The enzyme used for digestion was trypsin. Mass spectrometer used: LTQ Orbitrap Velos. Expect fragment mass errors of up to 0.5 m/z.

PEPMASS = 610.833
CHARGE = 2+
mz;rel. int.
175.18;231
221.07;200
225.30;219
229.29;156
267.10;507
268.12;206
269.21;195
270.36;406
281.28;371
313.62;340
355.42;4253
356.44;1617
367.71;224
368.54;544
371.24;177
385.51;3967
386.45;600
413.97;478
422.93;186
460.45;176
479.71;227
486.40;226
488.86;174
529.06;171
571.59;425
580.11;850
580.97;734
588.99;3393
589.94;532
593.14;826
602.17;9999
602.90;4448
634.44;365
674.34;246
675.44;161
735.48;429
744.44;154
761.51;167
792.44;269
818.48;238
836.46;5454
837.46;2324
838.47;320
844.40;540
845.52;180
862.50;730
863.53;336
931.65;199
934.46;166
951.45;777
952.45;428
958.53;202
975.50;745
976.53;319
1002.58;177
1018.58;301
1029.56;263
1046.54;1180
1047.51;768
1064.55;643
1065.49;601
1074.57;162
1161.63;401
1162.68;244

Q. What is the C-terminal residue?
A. Arginine (R)

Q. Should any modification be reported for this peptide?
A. None to report.

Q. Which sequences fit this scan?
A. RLDTTSSTLAR (0.99)

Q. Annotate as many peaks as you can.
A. 602.17 = precursor-H2O^2 | 836.46 = y8 | 837.46 = y8 M+1 | 1046.54 = b10 | 951.45 = y9 | 975.50 = b9 | 862.50 = b8 | 1064.55 = y10 | 844.40 = b8-H2O | 735.48 = y7 | 952.45 = y9 M+1 | 634.44 = y6 | 863.53 = b8 M+1 | 976.53 = b9 M+1 | 1018.58 = a10 | 1029.56 = b10-NH3 | 674.34 = b6 | 818.48 = y8-H2O | 175.18 = y1 | 486.40 = b4 | 958.53 = b9-NH3

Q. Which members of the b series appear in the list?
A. b4, b6, b8, b9 and b10.

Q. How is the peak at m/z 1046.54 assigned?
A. The annotation at m/z 1046.54 is b10, which stands for the first 10 residues (RLDTTSSTLA), charge 1+.

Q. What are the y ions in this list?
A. y1, y6, y7, y8, y9 and y10.

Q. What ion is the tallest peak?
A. m/z 602.17 is assigned as precursor-H2O^2, that is, the whole peptide after loss of water.